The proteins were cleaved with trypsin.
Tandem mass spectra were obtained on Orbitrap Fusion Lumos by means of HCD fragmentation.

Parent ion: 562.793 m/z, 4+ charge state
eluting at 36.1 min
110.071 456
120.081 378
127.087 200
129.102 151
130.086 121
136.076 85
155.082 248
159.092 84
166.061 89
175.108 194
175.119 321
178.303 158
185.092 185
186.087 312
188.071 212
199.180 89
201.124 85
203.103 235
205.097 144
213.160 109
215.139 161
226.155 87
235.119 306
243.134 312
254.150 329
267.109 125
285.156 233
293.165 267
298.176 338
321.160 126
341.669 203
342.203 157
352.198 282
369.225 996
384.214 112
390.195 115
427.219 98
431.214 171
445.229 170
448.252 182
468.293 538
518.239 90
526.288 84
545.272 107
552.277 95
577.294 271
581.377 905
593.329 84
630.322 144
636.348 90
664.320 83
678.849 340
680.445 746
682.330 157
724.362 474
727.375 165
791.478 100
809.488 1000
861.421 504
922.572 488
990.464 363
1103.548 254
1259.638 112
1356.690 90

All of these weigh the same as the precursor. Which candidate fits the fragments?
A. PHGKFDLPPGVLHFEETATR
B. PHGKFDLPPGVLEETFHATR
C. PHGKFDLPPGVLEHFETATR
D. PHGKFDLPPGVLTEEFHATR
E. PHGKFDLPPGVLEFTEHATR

Best fit: C
Number of matched b and y ions: 14 for A, 14 for B, 17 for C, 12 for D and 14 for E.

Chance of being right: 99%
Annotation: 861.421 = y7 | 724.362 = y6 | 110.071 = immonium H | 120.081 = immonium F | 990.464 = y8 | 678.849 = y12^2 | 254.150 = internal PGV | 175.119 = y1 | 235.119 = b2 | 577.294 = y5 | 1103.548 = y9 | 341.669 = b6^2 | 448.252 = y4 | 431.214 = y7^2 | 727.375 = y13^2 | 342.203 = internal VLE | 682.330 = b6 | 630.322 = y11^2 | 1259.638 = y11 | 552.277 = y9^2 | 1356.690 = y12 | 593.329 = internal PPGVLE | 664.320 = b6-18